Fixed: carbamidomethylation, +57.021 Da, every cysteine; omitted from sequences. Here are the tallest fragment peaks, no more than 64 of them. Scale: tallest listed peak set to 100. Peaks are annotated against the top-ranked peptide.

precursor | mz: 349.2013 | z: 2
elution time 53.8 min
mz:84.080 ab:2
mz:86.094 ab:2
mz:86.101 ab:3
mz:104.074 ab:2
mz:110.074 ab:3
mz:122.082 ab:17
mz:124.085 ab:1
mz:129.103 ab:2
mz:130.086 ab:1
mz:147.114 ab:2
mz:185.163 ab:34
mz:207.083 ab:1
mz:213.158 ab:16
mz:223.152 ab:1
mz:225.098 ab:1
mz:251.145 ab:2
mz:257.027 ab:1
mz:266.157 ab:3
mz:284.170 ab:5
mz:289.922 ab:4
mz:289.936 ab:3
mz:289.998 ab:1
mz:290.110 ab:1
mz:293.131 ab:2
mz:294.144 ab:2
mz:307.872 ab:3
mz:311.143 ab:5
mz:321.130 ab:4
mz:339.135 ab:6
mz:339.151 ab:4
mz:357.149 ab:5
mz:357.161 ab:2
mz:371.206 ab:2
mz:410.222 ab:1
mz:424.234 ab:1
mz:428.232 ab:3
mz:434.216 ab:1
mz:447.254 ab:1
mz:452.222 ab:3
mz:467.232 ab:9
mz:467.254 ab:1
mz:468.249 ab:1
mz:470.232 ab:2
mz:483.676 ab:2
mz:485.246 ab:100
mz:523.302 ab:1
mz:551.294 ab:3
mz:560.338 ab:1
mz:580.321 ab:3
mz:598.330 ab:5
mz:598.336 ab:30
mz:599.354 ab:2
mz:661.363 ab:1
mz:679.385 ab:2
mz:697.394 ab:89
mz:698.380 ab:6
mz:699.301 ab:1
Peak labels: 147.114 = y1 +K; 284.170 = y2 +H; 371.206 = y3 +S; 428.232 = y4 +G; 485.246 = y5 +G; 598.330 = y6 +L; 213.158 = b2 +VL; 551.294 = b6; 129.103 = y1-H2O; 130.086 = y1-NH3; 410.222 = y4-H2O; 467.232 = y5-H2O; 580.321 = y6-H2O; 185.163 = a2; 523.302 = a6; 697.394 = p; 225.098 = int SH; 84.080 = imm(K-NH3); 86.094 = imm(L/I); 110.074 = imm(H)
Proposed sequence: VLGGSHK (prob. 0.99)
Mods: none
Intensity explained: 69%
Bond coverage: 6 of 6
From protein: Large ribosomal subunit protein uL14 (rplN, P56039)
Taxon: Helicobacter pylori
Observed mass: 696.388 Da

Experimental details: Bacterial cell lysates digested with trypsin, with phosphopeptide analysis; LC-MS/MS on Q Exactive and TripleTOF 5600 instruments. Conditions of this sample: organism: Helicobacter pylori. Proteins were digested with trypsin.